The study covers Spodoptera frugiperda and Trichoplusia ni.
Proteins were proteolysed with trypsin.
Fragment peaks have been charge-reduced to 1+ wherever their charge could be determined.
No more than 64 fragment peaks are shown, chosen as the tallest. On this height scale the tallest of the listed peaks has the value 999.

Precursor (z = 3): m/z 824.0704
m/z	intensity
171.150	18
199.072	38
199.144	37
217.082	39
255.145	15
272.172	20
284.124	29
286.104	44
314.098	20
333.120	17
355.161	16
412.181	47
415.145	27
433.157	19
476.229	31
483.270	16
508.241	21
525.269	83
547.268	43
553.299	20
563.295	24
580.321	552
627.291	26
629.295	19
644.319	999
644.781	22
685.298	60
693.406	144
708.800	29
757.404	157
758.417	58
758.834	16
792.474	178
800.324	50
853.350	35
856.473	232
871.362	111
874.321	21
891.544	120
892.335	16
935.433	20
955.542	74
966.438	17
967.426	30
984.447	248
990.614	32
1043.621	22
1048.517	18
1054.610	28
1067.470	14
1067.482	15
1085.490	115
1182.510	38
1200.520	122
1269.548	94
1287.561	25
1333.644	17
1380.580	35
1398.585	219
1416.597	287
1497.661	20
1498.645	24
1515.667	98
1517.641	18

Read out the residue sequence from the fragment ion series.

The precursor at m/z 824.0704, charge 3+, has a neutral mass of 2469.189 Da.

y series from the C-terminal end, starting value H2O + H+ (19.018):
y2 272.172: +253.154 = a gap, perhaps P + R
y4 476.229: +204.057 = a gap, perhaps G + M(+15.99)
y5 547.268: +71.039 = A
y6 644.319: +97.051 = P
y7 757.404: +113.085 = L/I
y8 856.473: +99.069 = V
y9 955.542: +99.069 = V
y10 1054.610: +99.068 = V
Final y -> MH+: 1415.59 = an unread stretch

b-ion ladder, read starting at the N-terminus, from a single proton (1.007):
b? 284.124: +283.117 = a gap, perhaps P + W
b? 412.181: +128.057 = Q
b? 525.269: +113.088 = L/I
b? 685.298: +160.029 = C(+57.02)
b? 800.324: +115.026 = D
b? 871.362: +71.038 = A
b? 984.447: +113.085 = L/I
b? 1085.490: +101.043 = T
b? 1200.520: +115.030 = D
b? 1287.561: +87.041 = S
b? 1416.597: +129.036 = E
b? 1515.667: +99.070 = V

Together the steps give <gap 283.117>QLC[Carbamidomethyl]DALTDSEVVVLPA<gap 204.057><gap 253.154>, with each open stretch written as its mass. Read L as L or I.

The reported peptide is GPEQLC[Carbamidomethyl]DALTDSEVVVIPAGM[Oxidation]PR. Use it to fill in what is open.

283.117 Da is GPE, whose residues add up to 283.117.
204.057 Da is GM[Oxidation], whose residues add up to 204.057.
253.154 Da is PR, whose residues add up to 253.154.
Peptide mass: 2469.188 Da (calculated).

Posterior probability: 98%
Peak identities: 171.150 int(VV-CO) | 199.072 int(TD-H2O) | 199.144 int(VV) | 217.082 int(TD) | 255.145 y2-NH3 | 272.172 y2 | 284.124 b3 | 355.161 int(PEQ) | 412.181 b4 | 433.157 int(TDSE) | 476.229 y4 | 483.270 y5-CH4SO | 508.241 b5-NH3 | 525.269 b5 | 547.268 y5 | 580.321 y6-CH4SO | 627.291 y6-NH3 | 644.319 y6 | 685.298 b6 | 693.406 y7-CH4SO | 757.404 y7 | 792.474 y8-CH4SO | 800.324 b7 | 853.350 b8-H2O | 856.473 y8 | 871.362 b8 | 891.544 y9-CH4SO | 955.542 y9 | 966.438 b9-H2O | 967.426 b9-NH3 | 984.447 b9 | 990.614 y10-CH4SO | 1054.610 y10 | 1067.482 b10-H2O | 1085.490 b10 | 1182.510 b11-H2O | 1200.520 b11 | 1269.548 b12-H2O | 1287.561 b12 | 1398.585 b13-H2O | 1416.597 b13 | 1497.661 b14-H2O | 1498.645 b14-NH3 | 1515.667 b14